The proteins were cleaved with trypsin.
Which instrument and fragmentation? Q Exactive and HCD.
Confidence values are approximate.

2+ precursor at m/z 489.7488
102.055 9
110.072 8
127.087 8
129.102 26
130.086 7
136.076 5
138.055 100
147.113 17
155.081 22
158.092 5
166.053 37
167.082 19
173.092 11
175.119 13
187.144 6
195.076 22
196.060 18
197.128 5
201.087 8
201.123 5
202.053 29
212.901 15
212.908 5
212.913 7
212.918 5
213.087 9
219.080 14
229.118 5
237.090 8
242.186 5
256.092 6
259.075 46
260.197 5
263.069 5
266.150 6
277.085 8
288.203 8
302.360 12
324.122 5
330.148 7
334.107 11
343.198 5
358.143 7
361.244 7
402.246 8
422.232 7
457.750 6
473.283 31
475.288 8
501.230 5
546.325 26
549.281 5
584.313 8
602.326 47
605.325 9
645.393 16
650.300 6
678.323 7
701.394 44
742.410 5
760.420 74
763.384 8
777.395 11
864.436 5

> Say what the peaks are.
* 147.11 = y1
* 260.20 = y2
* 361.24 = y3
* 475.29 = y4
* 546.33 = y5
* 645.39 = y6
* 760.42 = y7
* 219.08 = b2
* 334.11 = b3
* 129.10 = y1-H2O
* 130.09 = y1-NH3
* 242.19 = y2-H2O
* 742.41 = y7-H2O
* 155.08 = b2-CH4SO
* 457.75 = parent-CH4SO++

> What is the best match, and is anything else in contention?
  AM[+15.9949]DVANTLK, almost certain, 99%

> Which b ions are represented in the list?
b2 and b3.

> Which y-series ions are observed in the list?
y1, y2, y3, y4, y5, y6 and y7.